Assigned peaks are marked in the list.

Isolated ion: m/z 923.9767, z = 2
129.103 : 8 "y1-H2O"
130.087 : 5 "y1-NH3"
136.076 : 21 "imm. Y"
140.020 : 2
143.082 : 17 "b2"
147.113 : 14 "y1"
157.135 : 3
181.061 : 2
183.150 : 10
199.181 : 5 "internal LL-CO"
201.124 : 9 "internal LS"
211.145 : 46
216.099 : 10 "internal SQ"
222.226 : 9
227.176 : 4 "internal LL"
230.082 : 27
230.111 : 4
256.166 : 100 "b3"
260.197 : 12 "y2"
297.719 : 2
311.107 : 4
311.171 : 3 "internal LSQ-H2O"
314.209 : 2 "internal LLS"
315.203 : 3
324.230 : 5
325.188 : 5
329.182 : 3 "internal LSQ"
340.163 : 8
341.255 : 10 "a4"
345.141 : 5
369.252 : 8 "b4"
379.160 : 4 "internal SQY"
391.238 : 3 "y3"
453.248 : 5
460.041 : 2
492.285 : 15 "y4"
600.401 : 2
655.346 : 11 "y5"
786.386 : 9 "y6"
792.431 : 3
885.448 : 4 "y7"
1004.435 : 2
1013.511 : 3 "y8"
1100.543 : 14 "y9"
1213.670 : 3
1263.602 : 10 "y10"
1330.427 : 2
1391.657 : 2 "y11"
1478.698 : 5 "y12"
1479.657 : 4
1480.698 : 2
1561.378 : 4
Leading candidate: AALLSQYSQVMYTMLK
Estimated probability: 99%
Other possibilities: none
Mods: none
Formula: C83H135N19O24S2
Intensity explained: 65%
Backbone bonds with an ion: 14 of 15
Species: Sordaria macrospora
Observed mass: 1845.939 Da
Peptide ends: one end was not made by the enzyme
Order taken from the database: none

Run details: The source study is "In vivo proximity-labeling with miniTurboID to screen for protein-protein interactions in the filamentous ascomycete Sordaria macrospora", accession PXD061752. Sample species: Sordaria macrospora. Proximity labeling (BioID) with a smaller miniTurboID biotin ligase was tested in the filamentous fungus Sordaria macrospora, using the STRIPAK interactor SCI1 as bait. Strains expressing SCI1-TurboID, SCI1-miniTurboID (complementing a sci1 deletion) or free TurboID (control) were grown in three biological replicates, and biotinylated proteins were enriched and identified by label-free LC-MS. Sample details: material: mycelium, biotin affinity-enriched proteins; medium: Biomalt maize medium. Proteins were digested with trypsin. For these measurements the instrument was Q Exactive HF. Note that fragments of known charge are reported as if singly charged.